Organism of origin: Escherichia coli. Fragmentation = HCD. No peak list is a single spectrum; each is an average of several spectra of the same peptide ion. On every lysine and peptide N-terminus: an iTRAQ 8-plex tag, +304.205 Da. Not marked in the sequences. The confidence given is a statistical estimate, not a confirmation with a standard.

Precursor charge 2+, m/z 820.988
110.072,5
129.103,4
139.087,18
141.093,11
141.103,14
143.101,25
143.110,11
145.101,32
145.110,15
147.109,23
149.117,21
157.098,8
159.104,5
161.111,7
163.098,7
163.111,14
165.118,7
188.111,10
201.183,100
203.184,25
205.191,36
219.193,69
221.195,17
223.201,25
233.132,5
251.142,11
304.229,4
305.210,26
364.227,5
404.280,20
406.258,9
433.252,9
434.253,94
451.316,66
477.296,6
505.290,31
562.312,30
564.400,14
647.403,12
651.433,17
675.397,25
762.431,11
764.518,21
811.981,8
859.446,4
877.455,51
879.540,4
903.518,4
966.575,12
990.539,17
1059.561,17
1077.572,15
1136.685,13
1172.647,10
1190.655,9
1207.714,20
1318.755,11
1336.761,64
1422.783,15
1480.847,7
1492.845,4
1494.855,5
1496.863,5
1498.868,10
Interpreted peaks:
451.32  y1
564.40  y2
651.43  y3
764.52  y4
879.54  y5
966.58  y6
1136.69  y8
1207.71  y9
434.25  b1
505.29  b2
562.31  b3
675.40  b4
762.43  b5
877.46  b6
990.54  b7
1077.57  b8
1190.66  b9
859.45  b6-18
1059.56  b8-18
1172.65  b9-18
406.26  a1
477.30  a2
647.40  a4
811.98  precursor-18^2
305.21  whole tag
Hits:
1. EAGLSDLSLK (secure, 99%)
PTMs: only the fixed ones
Molecular formula: C58[13C]14H125N17[15N]2O23
Explained intensity: 44%
Protein: Outer membrane protein W (ompW, P0A915)
Location: 141-150
Organism: Escherichia coli
Order not shown by the fragments: none